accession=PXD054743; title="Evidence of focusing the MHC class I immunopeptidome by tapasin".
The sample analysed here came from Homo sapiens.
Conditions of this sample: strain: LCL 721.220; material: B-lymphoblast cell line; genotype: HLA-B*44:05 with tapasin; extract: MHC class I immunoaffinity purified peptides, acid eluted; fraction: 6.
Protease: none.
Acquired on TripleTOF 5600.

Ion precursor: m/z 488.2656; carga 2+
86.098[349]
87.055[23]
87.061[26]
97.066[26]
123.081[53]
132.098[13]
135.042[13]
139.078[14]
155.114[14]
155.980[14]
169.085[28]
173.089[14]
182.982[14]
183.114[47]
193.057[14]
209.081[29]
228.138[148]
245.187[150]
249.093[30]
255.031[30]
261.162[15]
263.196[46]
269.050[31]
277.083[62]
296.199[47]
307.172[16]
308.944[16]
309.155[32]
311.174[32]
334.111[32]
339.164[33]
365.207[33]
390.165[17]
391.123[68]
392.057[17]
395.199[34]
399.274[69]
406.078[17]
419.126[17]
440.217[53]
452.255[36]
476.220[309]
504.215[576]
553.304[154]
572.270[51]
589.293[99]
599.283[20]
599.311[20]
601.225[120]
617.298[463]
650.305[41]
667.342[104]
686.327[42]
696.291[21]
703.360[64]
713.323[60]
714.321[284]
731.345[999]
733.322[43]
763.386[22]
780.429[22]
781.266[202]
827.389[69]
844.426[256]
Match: M(+15.99)EGGLLNLL
Confidence: 99%
Chemical formula: C42H74N10O14S; Theoretical neutral mass: 974.5107 Da; Precursor mass error: +6.1 ppm; Matched intensity: 70%; Backbone bonds with an ion: 7 of 8; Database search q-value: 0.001; Measured neutral mass: 974.517 Da; Order taken from the database: M1-E2
Assignments:
86.098[349] imm. L/I
87.055[23] imm. N
87.061[26] ?
97.066[26] ?
123.081[53] ?
132.098[13] ?
135.042[13] ?
139.078[14] ?
155.114[14] ?
155.980[14] ?
169.085[28] ?
173.089[14] ?
182.982[14] ?
183.114[47] ?
193.057[14] ?
209.081[29] ?
228.138[148] ?
245.187[150] y2+
249.093[30] a2+
255.031[30] ?
261.162[15] ?
263.196[46] ?
269.050[31] ?
277.083[62] b2+
296.199[47] ?
307.172[16] ?
308.944[16] ?
309.155[32] ?
311.174[32] ?
334.111[32] b3+
339.164[33] ?
365.207[33] ?
390.165[17] ?
391.123[68] b4+
392.057[17] ?
395.199[34] ?
399.274[69] ?
406.078[17] ?
419.126[17] ?
440.217[53] b5-CH4SO+
452.255[36] ?
476.220[309] a5+
504.215[576] b5+
553.304[154] b6-CH4SO+
572.270[51] ?
589.293[99] ?
599.283[20] b6-H2O+
599.311[20] ?
601.225[120] ?
617.298[463] b6+
650.305[41] ?
667.342[104] b7-CH4SO+
686.327[42] ?
696.291[21] ?
703.360[64] ?
713.323[60] b7-H2O+
714.321[284] b7-NH3+
731.345[999] b7+
733.322[43] ?
763.386[22] ?
780.429[22] b8-CH4SO+
781.266[202] ?
827.389[69] b8-NH3+
844.426[256] b8+